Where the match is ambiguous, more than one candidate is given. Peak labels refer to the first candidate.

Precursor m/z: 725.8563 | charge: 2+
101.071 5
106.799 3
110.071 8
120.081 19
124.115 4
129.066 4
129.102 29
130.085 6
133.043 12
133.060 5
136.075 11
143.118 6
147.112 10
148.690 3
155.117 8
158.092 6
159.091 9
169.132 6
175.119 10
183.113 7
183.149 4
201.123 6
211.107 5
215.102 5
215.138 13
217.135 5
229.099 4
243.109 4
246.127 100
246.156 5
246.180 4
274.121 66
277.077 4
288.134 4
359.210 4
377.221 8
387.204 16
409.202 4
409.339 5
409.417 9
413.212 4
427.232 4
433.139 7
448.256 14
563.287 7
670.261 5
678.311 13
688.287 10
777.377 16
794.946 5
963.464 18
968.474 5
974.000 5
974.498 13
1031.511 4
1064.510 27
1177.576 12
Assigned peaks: 147.11 = y1; 246.18 = y2; 377.22 = y3; 448.26 = y4; 563.29 = y5; 678.31 = y6; 777.38 = y7; 963.46 = y8; 1064.51 = y9; 1177.58 = y10; 274.12 = b2; 387.20 = b3; 129.10 = y1-H2O; 130.09 = y1-NH3; 133.04 = a1; 246.13 = a2; 359.21 = a3; 215.10 = VD internal; 215.14 = IT internal; 288.13 = TW internal; 433.14 = DDAM internal; 159.09 = W immonium
Peptide matches:
  C(cam)LITWVDDAMVK (confident, 99%)
Precursor mass error: -1.1 ppm
Share of listed intensity explained: 65%
From protein: ADF-H domain-containing protein (DPMN_051335, A0A9D4CIT1)
Neutral mass: 1449.698 Da
Order not fixed by the main ion series: C1-L2

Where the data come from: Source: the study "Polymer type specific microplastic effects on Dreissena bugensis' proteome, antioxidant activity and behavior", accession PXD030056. The biological source of the sample is Dreissena rostriformis bugensis. Sample conditions: material: digestive gland. Proteins were digested with trypsin. Spectra were acquired on Q Exactive HF-X.